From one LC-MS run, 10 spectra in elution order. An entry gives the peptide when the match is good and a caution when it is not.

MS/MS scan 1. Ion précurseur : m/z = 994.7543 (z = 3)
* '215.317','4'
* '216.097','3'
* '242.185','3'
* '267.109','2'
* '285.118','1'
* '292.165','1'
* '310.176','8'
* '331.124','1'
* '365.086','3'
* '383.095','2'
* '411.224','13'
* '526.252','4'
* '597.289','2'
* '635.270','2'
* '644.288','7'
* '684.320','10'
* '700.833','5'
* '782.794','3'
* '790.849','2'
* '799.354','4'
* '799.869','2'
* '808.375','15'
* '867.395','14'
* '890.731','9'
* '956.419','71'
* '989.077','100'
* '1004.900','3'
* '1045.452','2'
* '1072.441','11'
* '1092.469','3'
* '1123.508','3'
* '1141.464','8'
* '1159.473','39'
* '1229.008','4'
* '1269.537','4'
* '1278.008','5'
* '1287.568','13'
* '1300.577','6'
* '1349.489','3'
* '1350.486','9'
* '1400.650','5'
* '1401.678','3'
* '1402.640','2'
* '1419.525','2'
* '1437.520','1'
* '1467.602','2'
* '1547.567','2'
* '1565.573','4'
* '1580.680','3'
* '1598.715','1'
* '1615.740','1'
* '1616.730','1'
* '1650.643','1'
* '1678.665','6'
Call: QSS(+79.97)PQERETEDSQLKSDASDSADTYK
Conf.: secure, 98%
Modifications: phosphorylation on S3 | Precursor error: -0.0 ppm | Backbone bonds with an ion: 15 of 25 | Observed mass: 2981.241 Da
Ion assignments:
* '215.317','4' unknown
* '216.097','3' b2
* '242.185','3' internal-LK
* '267.109','2' unknown
* '285.118','1' b3-98
* '292.165','1' y2-18
* '310.176','8' y2
* '331.124','1' internal-DSQ
* '365.086','3' b3-18
* '383.095','2' b3
* '411.224','13' y3
* '526.252','4' y4
* '597.289','2' y5
* '635.270','2' b11-98^2
* '644.288','7' y12^2
* '684.320','10' y6
* '700.833','5' y13^2
* '782.794','3' b13-18^2
* '790.849','2' unknown
* '799.354','4' y7
* '799.869','2' y15-17^2
* '808.375','15' y15^2
* '867.395','14' y23^3
* '890.731','9' unknown
* '956.419','71' unknown
* '989.077','100' prec-17^3
* '1004.900','3' b17-17^2
* '1045.452','2' y19^2
* '1072.441','11' y10
* '1092.469','3' unknown
* '1123.508','3' y20^2
* '1141.464','8' y11-18
* '1159.473','39' y11
* '1229.008','4' b22^2
* '1269.537','4' b11-98
* '1278.008','5' b23-17^2
* '1287.568','13' y12
* '1300.577','6' y23^2
* '1349.489','3' b11-18
* '1350.486','9' b11-17
* '1400.650','5' y13
* '1401.678','3' unknown
* '1402.640','2' unknown
* '1419.525','2' unknown
* '1437.520','1' b12-17
* '1467.602','2' unknown
* '1547.567','2' unknown
* '1565.573','4' b13-17
* '1580.680','3' unknown
* '1598.715','1' y15-17
* '1615.740','1' y15
* '1616.730','1' y15 13C
* '1650.643','1' unknown
* '1678.665','6' b14-17

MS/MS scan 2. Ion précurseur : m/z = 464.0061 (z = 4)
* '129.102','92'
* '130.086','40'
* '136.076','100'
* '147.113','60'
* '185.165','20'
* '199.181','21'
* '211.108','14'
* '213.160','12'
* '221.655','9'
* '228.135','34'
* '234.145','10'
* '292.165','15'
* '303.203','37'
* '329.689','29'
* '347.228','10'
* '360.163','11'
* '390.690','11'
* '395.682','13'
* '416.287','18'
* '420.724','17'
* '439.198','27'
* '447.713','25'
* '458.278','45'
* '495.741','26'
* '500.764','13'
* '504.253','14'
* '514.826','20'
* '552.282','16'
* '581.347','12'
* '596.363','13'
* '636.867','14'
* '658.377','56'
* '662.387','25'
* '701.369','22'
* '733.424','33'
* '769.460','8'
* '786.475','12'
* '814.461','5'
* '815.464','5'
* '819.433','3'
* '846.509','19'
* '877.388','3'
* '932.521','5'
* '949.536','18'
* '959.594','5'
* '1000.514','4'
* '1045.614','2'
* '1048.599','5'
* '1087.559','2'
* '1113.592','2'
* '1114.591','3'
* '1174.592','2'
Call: NGQTREHALLAYT(-18.01)LGVK
Conf.: uncertain, 40%
Other candidates: none of these [uncertain, 60%]
Observed mass: 1851.995 Da
Ion assignments:
* '129.102','92' y1-18
* '130.086','40' y1-17
* '136.076','100' Y immonium
* '147.113','60' y1
* '185.165','20' unknown
* '199.181','21' unknown
* '211.108','14' unknown
* '213.160','12' unknown
* '221.655','9' unknown
* '228.135','34' unknown
* '234.145','10' unknown
* '292.165','15' unknown
* '303.203','37' y3
* '329.689','29' unknown
* '347.228','10' unknown
* '360.163','11' unknown
* '390.690','11' unknown
* '395.682','13' unknown
* '416.287','18' y4
* '420.724','17' unknown
* '439.198','27' b8-17^2
* '447.713','25' b8^2
* '458.278','45' unknown
* '495.741','26' b9-17^2
* '500.764','13' unknown
* '504.253','14' b9^2
* '514.826','20' unknown
* '552.282','16' b10-17^2
* '581.347','12' unknown
* '596.363','13' unknown
* '636.867','14' unknown
* '658.377','56' unknown
* '662.387','25' y6
* '701.369','22' unknown
* '733.424','33' y7
* '769.460','8' unknown
* '786.475','12' unknown
* '814.461','5' unknown
* '815.464','5' unknown
* '819.433','3' unknown
* '846.509','19' y8
* '877.388','3' b8-17
* '932.521','5' unknown
* '949.536','18' unknown
* '959.594','5' y9
* '1000.514','4' unknown
* '1045.614','2' unknown
* '1048.599','5' unknown
* '1087.559','2' unknown
* '1113.592','2' unknown
* '1114.591','3' unknown
* '1174.592','2' b11-17

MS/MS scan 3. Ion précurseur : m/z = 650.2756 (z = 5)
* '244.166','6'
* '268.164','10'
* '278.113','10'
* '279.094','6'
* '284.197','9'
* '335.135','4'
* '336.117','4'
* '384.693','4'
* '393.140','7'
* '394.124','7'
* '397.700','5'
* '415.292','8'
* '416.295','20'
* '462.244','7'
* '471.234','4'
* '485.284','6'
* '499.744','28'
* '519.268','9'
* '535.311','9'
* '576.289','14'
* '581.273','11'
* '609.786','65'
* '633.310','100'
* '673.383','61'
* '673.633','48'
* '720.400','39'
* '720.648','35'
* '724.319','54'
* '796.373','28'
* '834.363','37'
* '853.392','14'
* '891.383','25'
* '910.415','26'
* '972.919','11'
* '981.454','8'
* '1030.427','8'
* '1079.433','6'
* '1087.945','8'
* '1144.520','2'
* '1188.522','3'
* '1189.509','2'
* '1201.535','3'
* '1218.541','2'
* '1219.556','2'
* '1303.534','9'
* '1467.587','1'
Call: R(+14.02)GAYGGGYGGYDDYNGYNDGYGFGSDRFGR
Conf.: probable, 85%
Other candidates: none of these [outside chance, 15%]
Modifications: methylation on R1 | Precursor error: -1.1 ppm | Backbone bonds with an ion: 19 of 29 | Observed mass: 3246.342 Da
Ion assignments:
* '244.166','6' unknown
* '268.164','10' unknown
* '278.113','10' internal-YN
* '279.094','6' unknown
* '284.197','9' unknown
* '335.135','4' internal-YNG
* '336.117','4' internal-GYD
* '384.693','4' unknown
* '393.140','7' internal-DYN
* '394.124','7' internal-YDD
* '397.700','5' y7^2
* '415.292','8' unknown
* '416.295','20' unknown
* '462.244','7' b4
* '471.234','4' y8^2
* '485.284','6' unknown
* '499.744','28' y9^2
* '519.268','9' b5
* '535.311','9' y4
* '576.289','14' b6
* '581.273','11' y10^2
* '609.786','65' y11^2
* '633.310','100' b7
* '673.383','61' unknown
* '673.633','48' unknown
* '720.400','39' unknown
* '720.648','35' unknown
* '724.319','54' y13^2
* '796.373','28' b8
* '834.363','37' y15^2
* '853.392','14' b9
* '891.383','25' y16^2
* '910.415','26' b10
* '972.919','11' y17^2
* '981.454','8' y9-17
* '1030.427','8' y18^2
* '1079.433','6' y19-17^2
* '1087.945','8' y19^2
* '1144.520','2' y10-17
* '1188.522','3' unknown
* '1189.509','2' unknown
* '1201.535','3' y11-17
* '1218.541','2' unknown
* '1219.556','2' unknown
* '1303.534','9' b13
* '1467.587','1' unknown

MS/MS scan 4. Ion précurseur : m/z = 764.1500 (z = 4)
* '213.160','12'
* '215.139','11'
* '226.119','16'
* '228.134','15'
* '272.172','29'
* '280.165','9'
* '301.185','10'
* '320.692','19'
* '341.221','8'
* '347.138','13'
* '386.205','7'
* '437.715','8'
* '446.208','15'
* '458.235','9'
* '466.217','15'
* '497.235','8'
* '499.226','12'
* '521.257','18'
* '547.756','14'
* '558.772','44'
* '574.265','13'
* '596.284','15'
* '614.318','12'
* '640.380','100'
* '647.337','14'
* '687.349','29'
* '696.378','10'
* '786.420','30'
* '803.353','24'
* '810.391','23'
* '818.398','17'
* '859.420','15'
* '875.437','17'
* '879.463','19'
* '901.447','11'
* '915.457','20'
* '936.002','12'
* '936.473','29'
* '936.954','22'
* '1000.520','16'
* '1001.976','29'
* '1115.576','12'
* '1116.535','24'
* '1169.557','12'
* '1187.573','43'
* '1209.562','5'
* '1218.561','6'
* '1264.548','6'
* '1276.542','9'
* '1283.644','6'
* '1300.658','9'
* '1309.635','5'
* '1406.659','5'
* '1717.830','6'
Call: SRWNQDTMEQKTVIPGMPTVIPPGLTR via the M+1 peak
Conf.: uncertain, 60%
Other candidates: none of these [uncertain, 40%]
Observed mass: 3052.571 Da (M+1 peak)
Ion assignments:
* '213.160','12' unknown
* '215.139','11' unknown
* '226.119','16' unknown
* '228.134','15' unknown
* '272.172','29' unknown
* '280.165','9' unknown
* '301.185','10' unknown
* '320.692','19' y6^2
* '341.221','8' unknown
* '347.138','13' unknown
* '386.205','7' internal-EQK
* '437.715','8' unknown
* '446.208','15' unknown
* '458.235','9' unknown
* '466.217','15' unknown
* '497.235','8' unknown
* '499.226','12' unknown
* '521.257','18' unknown
* '547.756','14' unknown
* '558.772','44' unknown
* '574.265','13' unknown
* '596.284','15' unknown
* '614.318','12' unknown
* '640.380','100' y6
* '647.337','14' unknown
* '687.349','29' unknown
* '696.378','10' unknown
* '786.420','30' unknown
* '803.353','24' unknown
* '810.391','23' unknown
* '818.398','17' unknown
* '859.420','15' b14^2
* '875.437','17' unknown
* '879.463','19' unknown
* '901.447','11' unknown
* '915.457','20' unknown
* '936.002','12' unknown
* '936.473','29' unknown
* '936.954','22' unknown
* '1000.520','16' unknown
* '1001.976','29' b17^2
* '1115.576','12' unknown
* '1116.535','24' unknown
* '1169.557','12' unknown
* '1187.573','43' unknown
* '1209.562','5' unknown
* '1218.561','6' unknown
* '1264.548','6' unknown
* '1276.542','9' b10
* '1283.644','6' unknown
* '1300.658','9' unknown
* '1309.635','5' unknown
* '1406.659','5' unknown
* '1717.830','6' b14

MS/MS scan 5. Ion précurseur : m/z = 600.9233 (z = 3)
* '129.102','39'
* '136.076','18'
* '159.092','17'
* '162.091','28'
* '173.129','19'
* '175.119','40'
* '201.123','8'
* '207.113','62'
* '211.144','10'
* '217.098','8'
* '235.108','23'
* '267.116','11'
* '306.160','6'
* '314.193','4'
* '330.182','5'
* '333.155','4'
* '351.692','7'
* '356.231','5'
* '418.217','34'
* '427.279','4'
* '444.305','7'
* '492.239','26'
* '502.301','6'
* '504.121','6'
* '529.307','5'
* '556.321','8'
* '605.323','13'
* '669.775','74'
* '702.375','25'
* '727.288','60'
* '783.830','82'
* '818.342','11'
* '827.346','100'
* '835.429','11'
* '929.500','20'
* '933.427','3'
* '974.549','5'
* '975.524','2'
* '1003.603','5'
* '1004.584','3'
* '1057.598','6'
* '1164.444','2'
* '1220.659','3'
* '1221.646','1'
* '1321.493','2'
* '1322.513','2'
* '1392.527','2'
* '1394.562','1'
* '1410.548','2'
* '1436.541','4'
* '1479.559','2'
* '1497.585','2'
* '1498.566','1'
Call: FSLDCPSCDMM(+15.99)E(-18.01)LRR
Conf.: uncertain, 45%
Other candidates: FSLDCPS(-18.01)CDMM(+15.99)ELRR [outside chance, 20%]; FSLDCPSCD(-18.01)MM(+15.99)ELRR [outside chance, 15%]; FSLDCPSCDM(+15.99)ME(-18.01)LRR [outside chance, 5%]
Too few site-determining ions to place the modification firmly.
Observed mass: 1799.748 Da
Ion assignments (top candidate):
* '129.102','39' unknown
* '136.076','18' unknown
* '159.092','17' unknown
* '162.091','28' unknown
* '173.129','19' internal-SL-28
* '175.119','40' y1
* '201.123','8' internal-SL
* '207.113','62' a2
* '211.144','10' unknown
* '217.098','8' b2-18
* '235.108','23' b2
* '267.116','11' unknown
* '306.160','6' unknown
* '314.193','4' y2-17
* '330.182','5' b3-18
* '333.155','4' unknown
* '351.692','7' y5^2
* '356.231','5' unknown
* '418.217','34' unknown
* '427.279','4' y3-17
* '444.305','7' y3
* '492.239','26' unknown
* '502.301','6' unknown
* '504.121','6' unknown
* '529.307','5' unknown
* '556.321','8' unknown
* '605.323','13' unknown
* '669.775','74' y11^2
* '702.375','25' y5
* '727.288','60' y12^2
* '783.830','82' y13^2
* '818.342','11' y14-18^2
* '827.346','100' y14^2
* '835.429','11' unknown
* '929.500','20' unknown
* '933.427','3' unknown
* '974.549','5' unknown
* '975.524','2' unknown
* '1003.603','5' unknown
* '1004.584','3' unknown
* '1057.598','6' unknown
* '1164.444','2' unknown
* '1220.659','3' unknown
* '1221.646','1' unknown
* '1321.493','2' unknown
* '1322.513','2' unknown
* '1392.527','2' unknown
* '1394.562','1' unknown
* '1410.548','2' unknown
* '1436.541','4' y12-17
* '1479.559','2' unknown
* '1497.585','2' unknown
* '1498.566','1' unknown

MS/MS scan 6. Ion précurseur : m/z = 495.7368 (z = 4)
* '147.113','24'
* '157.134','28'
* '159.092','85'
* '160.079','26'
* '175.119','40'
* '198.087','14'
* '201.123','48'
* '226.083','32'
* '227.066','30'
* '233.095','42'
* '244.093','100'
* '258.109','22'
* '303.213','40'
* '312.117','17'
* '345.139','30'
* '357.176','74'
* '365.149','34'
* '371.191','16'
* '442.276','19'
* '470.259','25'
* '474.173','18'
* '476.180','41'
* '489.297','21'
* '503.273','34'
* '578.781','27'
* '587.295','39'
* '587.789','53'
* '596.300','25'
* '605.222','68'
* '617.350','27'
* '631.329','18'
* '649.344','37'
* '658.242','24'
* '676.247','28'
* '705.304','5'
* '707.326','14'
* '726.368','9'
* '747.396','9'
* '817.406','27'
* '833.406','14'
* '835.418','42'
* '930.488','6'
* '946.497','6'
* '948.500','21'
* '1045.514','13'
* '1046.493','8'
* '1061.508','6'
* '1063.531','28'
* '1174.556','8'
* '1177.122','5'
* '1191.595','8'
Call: MTDQEAIQDLW(+31.99)QWRK
Conf.: uncertain, 50%
Other candidates: MTDQEAIQDLWQW(+31.99)RK [outside chance, 30%]; none of these [outside chance, 20%]
Too few site-determining ions to place the modification firmly.
Observed mass: 1978.918 Da
Ion assignments (top candidate):
* '147.113','24' y1
* '157.134','28' unknown
* '159.092','85' W immonium
* '160.079','26' unknown
* '175.119','40' unknown
* '198.087','14' unknown
* '201.123','48' unknown
* '226.083','32' unknown
* '227.066','30' unknown
* '233.095','42' b2
* '244.093','100' internal-DQ
* '258.109','22' internal-QE
* '303.213','40' y2
* '312.117','17' unknown
* '345.139','30' internal-TDQ
* '357.176','74' internal-IQD
* '365.149','34' unknown
* '371.191','16' unknown
* '442.276','19' unknown
* '470.259','25' internal-IQDL
* '474.173','18' unknown
* '476.180','41' b4
* '489.297','21' y3
* '503.273','34' unknown
* '578.781','27' unknown
* '587.295','39' y8-18^2
* '587.789','53' y8-17^2
* '596.300','25' y8^2
* '605.222','68' b5
* '617.350','27' y4
* '631.329','18' unknown
* '649.344','37' unknown
* '658.242','24' b6-18
* '676.247','28' unknown
* '705.304','5' unknown
* '707.326','14' unknown
* '726.368','9' unknown
* '747.396','9' unknown
* '817.406','27' unknown
* '833.406','14' unknown
* '835.418','42' y5
* '930.488','6' unknown
* '946.497','6' unknown
* '948.500','21' y6
* '1045.514','13' y7-18
* '1046.493','8' y7-17
* '1061.508','6' unknown
* '1063.531','28' y7
* '1174.556','8' y8-17
* '1177.122','5' unknown
* '1191.595','8' y8

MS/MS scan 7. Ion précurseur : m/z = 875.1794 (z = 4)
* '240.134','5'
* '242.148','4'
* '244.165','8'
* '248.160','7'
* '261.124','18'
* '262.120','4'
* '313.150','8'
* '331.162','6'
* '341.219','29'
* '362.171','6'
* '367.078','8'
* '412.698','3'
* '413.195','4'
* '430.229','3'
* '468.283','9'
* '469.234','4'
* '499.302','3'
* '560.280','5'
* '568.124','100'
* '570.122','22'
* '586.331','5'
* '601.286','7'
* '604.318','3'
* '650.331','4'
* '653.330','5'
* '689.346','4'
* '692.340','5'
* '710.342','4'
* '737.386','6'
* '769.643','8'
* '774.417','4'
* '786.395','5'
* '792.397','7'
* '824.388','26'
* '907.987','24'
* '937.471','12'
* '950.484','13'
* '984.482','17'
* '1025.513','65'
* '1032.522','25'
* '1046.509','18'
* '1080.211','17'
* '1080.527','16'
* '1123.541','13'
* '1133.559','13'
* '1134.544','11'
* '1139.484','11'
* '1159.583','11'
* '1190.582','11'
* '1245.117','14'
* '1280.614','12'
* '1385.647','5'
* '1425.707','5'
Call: QRFMFNIADGGFTELHSLWQN(+0.98)EERAATVTK
Conf.: outside chance, 30%
Other candidates: QRFMFNIADGGFTELHSLWQNEERAATVTK via the M+1 peak [outside chance, 15%]; QRFMFNIADGGFTELHSLWQ(+0.98)NEERAATVTK [outside chance, 10%]; none of these [uncertain, 45%]
Observed mass: 3496.688 Da
Ion assignments (top candidate):
* '240.134','5' unknown
* '242.148','4' unknown
* '244.165','8' unknown
* '248.160','7' y2
* '261.124','18' unknown
* '262.120','4' unknown
* '313.150','8' unknown
* '331.162','6' unknown
* '341.219','29' unknown
* '362.171','6' unknown
* '367.078','8' unknown
* '412.698','3' b6^2
* '413.195','4' unknown
* '430.229','3' unknown
* '468.283','9' unknown
* '469.234','4' b7^2
* '499.302','3' unknown
* '560.280','5' y10^2
* '568.124','100' unknown
* '570.122','22' unknown
* '586.331','5' unknown
* '601.286','7' unknown
* '604.318','3' unknown
* '650.331','4' unknown
* '653.330','5' unknown
* '689.346','4' unknown
* '692.340','5' b5-18
* '710.342','4' b5
* '737.386','6' unknown
* '769.643','8' unknown
* '774.417','4' unknown
* '786.395','5' unknown
* '792.397','7' y21^3
* '824.388','26' b6
* '907.987','24' unknown
* '937.471','12' b7
* '950.484','13' unknown
* '984.482','17' unknown
* '1025.513','65' unknown
* '1032.522','25' unknown
* '1046.509','18' unknown
* '1080.211','17' unknown
* '1080.527','16' unknown
* '1123.541','13' b9
* '1133.559','13' unknown
* '1134.544','11' unknown
* '1139.484','11' unknown
* '1159.583','11' y20^2
* '1190.582','11' unknown
* '1245.117','14' unknown
* '1280.614','12' unknown
* '1385.647','5' unknown
* '1425.707','5' unknown

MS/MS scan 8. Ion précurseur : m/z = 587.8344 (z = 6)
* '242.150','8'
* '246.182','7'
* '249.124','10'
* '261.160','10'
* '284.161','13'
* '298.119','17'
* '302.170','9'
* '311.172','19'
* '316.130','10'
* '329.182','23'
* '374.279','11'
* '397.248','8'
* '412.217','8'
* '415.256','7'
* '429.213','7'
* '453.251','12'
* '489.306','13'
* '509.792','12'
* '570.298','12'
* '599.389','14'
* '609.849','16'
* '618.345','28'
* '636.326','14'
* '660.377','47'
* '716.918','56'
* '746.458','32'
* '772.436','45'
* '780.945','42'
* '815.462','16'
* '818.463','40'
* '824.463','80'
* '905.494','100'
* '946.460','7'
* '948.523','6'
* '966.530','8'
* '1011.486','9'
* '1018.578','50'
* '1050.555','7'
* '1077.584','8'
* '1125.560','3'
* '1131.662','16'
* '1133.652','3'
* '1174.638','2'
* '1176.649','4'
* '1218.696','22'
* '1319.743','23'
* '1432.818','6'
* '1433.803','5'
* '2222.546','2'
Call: LFVRIGAMLAYTPLDEKSLALLLGYLHDFLK via the M+1 peak
Conf.: outside chance, 30%
Other candidates: none of these [favoured, 70%]
Observed mass: 3520.963 Da (M+1 peak)
Ion assignments:
* '242.150','8' unknown
* '246.182','7' unknown
* '249.124','10' unknown
* '261.160','10' b2
* '284.161','13' unknown
* '298.119','17' unknown
* '302.170','9' unknown
* '311.172','19' unknown
* '316.130','10' unknown
* '329.182','23' unknown
* '374.279','11' unknown
* '397.248','8' unknown
* '412.217','8' unknown
* '415.256','7' unknown
* '429.213','7' unknown
* '453.251','12' unknown
* '489.306','13' unknown
* '509.792','12' unknown
* '570.298','12' unknown
* '599.389','14' unknown
* '609.849','16' y10^2
* '618.345','28' b11^2
* '636.326','14' unknown
* '660.377','47' unknown
* '716.918','56' unknown
* '746.458','32' unknown
* '772.436','45' y6
* '780.945','42' unknown
* '815.462','16' unknown
* '818.463','40' unknown
* '824.463','80' unknown
* '905.494','100' unknown
* '946.460','7' unknown
* '948.523','6' unknown
* '966.530','8' unknown
* '1011.486','9' unknown
* '1018.578','50' unknown
* '1050.555','7' unknown
* '1077.584','8' unknown
* '1125.560','3' unknown
* '1131.662','16' unknown
* '1133.652','3' unknown
* '1174.638','2' unknown
* '1176.649','4' unknown
* '1218.696','22' y10
* '1319.743','23' unknown
* '1432.818','6' unknown
* '1433.803','5' b13
* '2222.546','2' unknown

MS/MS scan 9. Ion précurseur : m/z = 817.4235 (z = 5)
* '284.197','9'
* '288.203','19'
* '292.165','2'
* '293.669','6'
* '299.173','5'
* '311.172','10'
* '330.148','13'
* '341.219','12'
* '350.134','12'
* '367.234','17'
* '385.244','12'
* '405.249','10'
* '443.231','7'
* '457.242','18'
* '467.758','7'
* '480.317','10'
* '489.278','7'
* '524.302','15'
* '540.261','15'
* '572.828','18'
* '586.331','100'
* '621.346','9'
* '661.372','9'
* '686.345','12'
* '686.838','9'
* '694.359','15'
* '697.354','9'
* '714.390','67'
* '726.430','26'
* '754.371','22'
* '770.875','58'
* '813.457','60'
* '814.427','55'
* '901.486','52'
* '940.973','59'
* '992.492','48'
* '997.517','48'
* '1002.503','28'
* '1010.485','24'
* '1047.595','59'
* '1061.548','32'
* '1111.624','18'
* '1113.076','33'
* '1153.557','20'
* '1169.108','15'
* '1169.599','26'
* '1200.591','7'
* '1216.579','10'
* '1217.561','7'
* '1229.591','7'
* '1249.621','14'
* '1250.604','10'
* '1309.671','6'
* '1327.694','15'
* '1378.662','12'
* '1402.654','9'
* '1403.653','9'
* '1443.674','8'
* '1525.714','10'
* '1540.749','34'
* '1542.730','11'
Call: GILTLKYPIEHGIITNWDDMEKIWHHTFYNELR
Conf.: probable, 85%
Other candidates: none of these [outside chance, 15%]
Modifications: none | Precursor error: +7.3 ppm | Backbone bonds with an ion: 9 of 32 | Observed mass: 4082.081 Da
Ion assignments:
* '284.197','9' b3
* '288.203','19' y2
* '292.165','2' unknown
* '293.669','6' unknown
* '299.173','5' unknown
* '311.172','10' unknown
* '330.148','13' unknown
* '341.219','12' unknown
* '350.134','12' unknown
* '367.234','17' b4-18
* '385.244','12' b4
* '405.249','10' unknown
* '443.231','7' unknown
* '457.242','18' unknown
* '467.758','7' unknown
* '480.317','10' b5-18
* '489.278','7' unknown
* '524.302','15' unknown
* '540.261','15' y8^2
* '572.828','18' unknown
* '586.331','100' unknown
* '621.346','9' unknown
* '661.372','9' unknown
* '686.345','12' unknown
* '686.838','9' unknown
* '694.359','15' y5
* '697.354','9' unknown
* '714.390','67' unknown
* '726.430','26' unknown
* '754.371','22' unknown
* '770.875','58' unknown
* '813.457','60' unknown
* '814.427','55' unknown
* '901.486','52' unknown
* '940.973','59' unknown
* '992.492','48' unknown
* '997.517','48' unknown
* '1002.503','28' unknown
* '1010.485','24' unknown
* '1047.595','59' unknown
* '1061.548','32' unknown
* '1111.624','18' b10-17
* '1113.076','33' unknown
* '1153.557','20' unknown
* '1169.108','15' unknown
* '1169.599','26' unknown
* '1200.591','7' unknown
* '1216.579','10' y9
* '1217.561','7' y18^2
* '1229.591','7' unknown
* '1249.621','14' unknown
* '1250.604','10' unknown
* '1309.671','6' unknown
* '1327.694','15' unknown
* '1378.662','12' unknown
* '1402.654','9' y10
* '1403.653','9' y10 13C
* '1443.674','8' unknown
* '1525.714','10' unknown
* '1540.749','34' unknown
* '1542.730','11' y24^2

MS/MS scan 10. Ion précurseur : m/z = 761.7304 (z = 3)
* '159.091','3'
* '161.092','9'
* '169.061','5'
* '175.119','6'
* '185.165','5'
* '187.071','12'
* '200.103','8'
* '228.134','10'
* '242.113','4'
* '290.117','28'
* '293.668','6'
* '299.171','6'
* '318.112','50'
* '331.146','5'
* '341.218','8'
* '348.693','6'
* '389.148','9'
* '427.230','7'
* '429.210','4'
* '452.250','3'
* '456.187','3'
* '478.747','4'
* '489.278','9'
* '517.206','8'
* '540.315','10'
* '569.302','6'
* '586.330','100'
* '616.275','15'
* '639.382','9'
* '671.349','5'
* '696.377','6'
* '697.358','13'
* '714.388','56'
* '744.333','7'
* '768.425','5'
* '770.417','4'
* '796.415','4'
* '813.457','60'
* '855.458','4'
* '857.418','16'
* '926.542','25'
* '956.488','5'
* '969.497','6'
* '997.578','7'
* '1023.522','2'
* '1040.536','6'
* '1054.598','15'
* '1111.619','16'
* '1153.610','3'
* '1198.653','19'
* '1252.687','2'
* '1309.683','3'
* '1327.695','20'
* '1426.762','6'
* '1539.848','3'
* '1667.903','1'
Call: DQMIQQLQPRADLLQ(+0.98)DITR
Conf.: outside chance, 15%
Other candidates: DQMIQQLQ(+0.98)PRADLLQDITR [outside chance, 10%]; DQMIQQLQPRADLLQDITR(+0.98) [outside chance, 5%]; none of these [favoured, 70%]
Too few site-determining ions to place the modification firmly.
Observed mass: 2282.169 Da
Ion assignments (top candidate):
* '159.091','3' unknown
* '161.092','9' unknown
* '169.061','5' unknown
* '175.119','6' y1
* '185.165','5' unknown
* '187.071','12' unknown
* '200.103','8' unknown
* '228.134','10' unknown
* '242.113','4' unknown
* '290.117','28' unknown
* '293.668','6' unknown
* '299.171','6' unknown
* '318.112','50' unknown
* '331.146','5' unknown
* '341.218','8' unknown
* '348.693','6' unknown
* '389.148','9' unknown
* '427.230','7' unknown
* '429.210','4' unknown
* '452.250','3' unknown
* '456.187','3' unknown
* '478.747','4' unknown
* '489.278','9' unknown
* '517.206','8' unknown
* '540.315','10' unknown
* '569.302','6' unknown
* '586.330','100' unknown
* '616.275','15' b5
* '639.382','9' unknown
* '671.349','5' unknown
* '696.377','6' unknown
* '697.358','13' unknown
* '714.388','56' unknown
* '744.333','7' b6
* '768.425','5' unknown
* '770.417','4' unknown
* '796.415','4' unknown
* '813.457','60' unknown
* '855.458','4' unknown
* '857.418','16' b7
* '926.542','25' unknown
* '956.488','5' unknown
* '969.497','6' unknown
* '997.578','7' unknown
* '1023.522','2' unknown
* '1040.536','6' unknown
* '1054.598','15' unknown
* '1111.619','16' unknown
* '1153.610','3' unknown
* '1198.653','19' unknown
* '1252.687','2' unknown
* '1309.683','3' unknown
* '1327.695','20' unknown
* '1426.762','6' y12
* '1539.848','3' y13
* '1667.903','1' y14

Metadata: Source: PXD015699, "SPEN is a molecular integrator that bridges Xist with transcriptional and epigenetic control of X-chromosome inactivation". Organism(s): Mus musculus. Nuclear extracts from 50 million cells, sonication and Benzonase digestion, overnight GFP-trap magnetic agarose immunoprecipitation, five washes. Experimental condition: material: nuclear extract; extract: GFP-trap immunoprecipitate. The protein sample was treated with trypsin for digestion. Mass spectrometer: Q Exactive HF-X. Fragmentation method: HCD.